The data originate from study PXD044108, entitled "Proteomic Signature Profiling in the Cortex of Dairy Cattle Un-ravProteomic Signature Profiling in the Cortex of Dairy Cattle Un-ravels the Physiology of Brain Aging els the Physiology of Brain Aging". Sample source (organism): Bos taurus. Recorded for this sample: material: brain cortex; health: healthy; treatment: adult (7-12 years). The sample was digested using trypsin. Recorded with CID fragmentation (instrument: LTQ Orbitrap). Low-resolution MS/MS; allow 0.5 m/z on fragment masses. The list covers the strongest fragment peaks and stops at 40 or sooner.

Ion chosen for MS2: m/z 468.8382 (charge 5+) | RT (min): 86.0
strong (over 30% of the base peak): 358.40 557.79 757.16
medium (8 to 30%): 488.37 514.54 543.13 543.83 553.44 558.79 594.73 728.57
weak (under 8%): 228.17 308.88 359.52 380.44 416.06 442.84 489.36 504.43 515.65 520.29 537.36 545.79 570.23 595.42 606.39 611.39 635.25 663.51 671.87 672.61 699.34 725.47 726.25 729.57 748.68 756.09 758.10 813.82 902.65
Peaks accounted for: 488.37 y4, 308.88 y5^2, 358.40 y6^2, 594.73 y10^2, 663.51 y11^2, 756.09 b13^2, 553.44 b5-H2O, 489.36 y4 13C
Leading candidate: LGLMRDDTIHENDDVKEAIR, probability 90%
Mass error: +0.3 ppm
Share of listed intensity explained: 26%
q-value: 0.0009
Protein's organism: Bos taurus
Measured neutral mass: 2339.155 Da